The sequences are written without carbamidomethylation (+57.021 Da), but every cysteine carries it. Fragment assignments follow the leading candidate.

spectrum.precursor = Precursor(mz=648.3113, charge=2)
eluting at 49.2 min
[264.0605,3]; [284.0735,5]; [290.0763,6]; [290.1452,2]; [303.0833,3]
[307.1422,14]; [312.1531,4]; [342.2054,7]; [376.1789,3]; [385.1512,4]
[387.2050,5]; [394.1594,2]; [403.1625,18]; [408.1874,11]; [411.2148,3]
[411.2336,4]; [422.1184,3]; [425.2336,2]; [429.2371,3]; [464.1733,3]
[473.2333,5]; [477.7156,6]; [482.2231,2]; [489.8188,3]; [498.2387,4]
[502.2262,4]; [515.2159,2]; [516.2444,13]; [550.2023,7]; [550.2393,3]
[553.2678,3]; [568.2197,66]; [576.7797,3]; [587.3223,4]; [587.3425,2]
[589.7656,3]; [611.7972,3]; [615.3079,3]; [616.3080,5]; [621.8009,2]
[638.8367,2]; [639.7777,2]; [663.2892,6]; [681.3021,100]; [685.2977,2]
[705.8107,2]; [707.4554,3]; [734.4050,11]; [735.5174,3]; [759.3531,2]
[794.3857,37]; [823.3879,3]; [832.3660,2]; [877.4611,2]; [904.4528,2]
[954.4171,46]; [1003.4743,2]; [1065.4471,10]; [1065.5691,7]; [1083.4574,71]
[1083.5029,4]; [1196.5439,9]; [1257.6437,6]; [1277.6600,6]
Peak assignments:
307.1422  y2
408.1874  y3
568.2197  y4
681.3021  y5
794.3857  y6
954.4171  y7
477.7156  y7^2
1083.4574  y8
1196.5439  y9
342.2054  b3
502.2262  b4
615.3079  b5
550.2023  y4-18
663.2892  y5-18
1065.4471  y8-18
589.7656  y9-18^2
587.3223  a5
385.1512  LEC-18 internal
387.2050  CIL internal
403.1625  LEC internal
516.2444  LECI internal
Proposed peptide: VLECILCTCK 99%
Formula: C53H94N14O17S3 | Error: -0.2 ppm | Intensity explained: 75% | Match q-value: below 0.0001 | Neutral mass: 1294.608 Da

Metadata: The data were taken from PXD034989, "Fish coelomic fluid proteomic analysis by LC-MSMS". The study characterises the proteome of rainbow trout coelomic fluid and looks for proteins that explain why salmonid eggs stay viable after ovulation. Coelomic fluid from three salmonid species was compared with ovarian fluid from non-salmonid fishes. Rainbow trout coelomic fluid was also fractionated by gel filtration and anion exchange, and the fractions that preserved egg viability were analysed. The protease here was trypsin. Instrument for these spectra: timsTOF Pro.